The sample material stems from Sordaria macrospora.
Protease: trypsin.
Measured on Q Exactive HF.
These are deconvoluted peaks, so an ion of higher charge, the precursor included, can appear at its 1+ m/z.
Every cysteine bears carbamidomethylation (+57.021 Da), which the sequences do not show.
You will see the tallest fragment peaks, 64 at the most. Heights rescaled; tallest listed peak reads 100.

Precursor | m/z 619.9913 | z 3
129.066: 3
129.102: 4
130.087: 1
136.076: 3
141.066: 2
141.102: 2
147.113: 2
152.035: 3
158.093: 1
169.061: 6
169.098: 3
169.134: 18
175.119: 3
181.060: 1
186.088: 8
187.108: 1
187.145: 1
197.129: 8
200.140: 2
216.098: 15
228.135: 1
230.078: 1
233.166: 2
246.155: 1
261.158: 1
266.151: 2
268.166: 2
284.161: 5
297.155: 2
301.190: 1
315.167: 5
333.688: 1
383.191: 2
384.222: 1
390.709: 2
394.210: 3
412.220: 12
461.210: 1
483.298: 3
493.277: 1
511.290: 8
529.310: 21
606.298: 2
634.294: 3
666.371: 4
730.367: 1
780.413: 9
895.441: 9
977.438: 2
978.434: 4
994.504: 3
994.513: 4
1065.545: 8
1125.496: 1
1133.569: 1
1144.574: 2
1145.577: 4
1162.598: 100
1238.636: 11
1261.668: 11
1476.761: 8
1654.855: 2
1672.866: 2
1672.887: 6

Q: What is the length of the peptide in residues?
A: The peptide is 18 residues long.

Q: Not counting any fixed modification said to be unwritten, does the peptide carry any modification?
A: The answer is no.

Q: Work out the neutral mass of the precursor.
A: 1856.952 Da, calculated as (m/z − 1.00728) × 3.

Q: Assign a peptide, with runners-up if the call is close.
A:
#1 GQPVSQVPAVDNHPSVAR	confident

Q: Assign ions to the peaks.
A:
| m/z | ion |
|---|---|
| 141.10 | int. PA-CO |
| 158.09 | a2 |
| 169.06 | b2-NH3 |
| 169.10 | int. PA |
| 169.13 | int. PV-CO |
| 175.12 | y1 |
| 186.09 | b2 |
| 187.11 | int. VS |
| 197.13 | int. PV |
| 200.14 | int. QV-CO |
| 216.10 | int. SQ |
| 228.14 | int. QV |
| 230.08 | int. DN |
| 246.16 | y2 |
| 266.15 | int. PVS-H2O |
| 268.17 | int. VPA |
| 284.16 | int. PVS |
| 297.16 | int. VSQ-H2O |
| 315.17 | int. VSQ |
| 333.69 | y6²⁺ |
| 383.19 | int. PAVD |
| 390.71 | y7²⁺ |
| 412.22 | int. QPVS |
| 511.29 | int. PVSQV |
| 529.31 | y5 |
| 634.29 | int. PAVDNH |
| 666.37 | y6 |
| 730.37 | y14-NH3²⁺ |
| 780.41 | y7 |
| 895.44 | y8 |
| 994.50 | y9 |
| 1065.55 | y10 |
| 1145.58 | y11-NH3 |
| 1162.60 | y11 |
| 1261.67 | y12 |
| 1476.76 | y14 |
| 1654.86 | y16-H2O |
| 1672.89 | y16 |

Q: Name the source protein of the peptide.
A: 1-acyl-sn-glycerol-3-phosphate acyltransferase (SMACR_02256, A0A8S8ZJG2), residues 278 to 295.

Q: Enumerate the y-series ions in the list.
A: y1, y2, y5, y6, y7, y8, y9, y10, y11, y12, y14 and y16.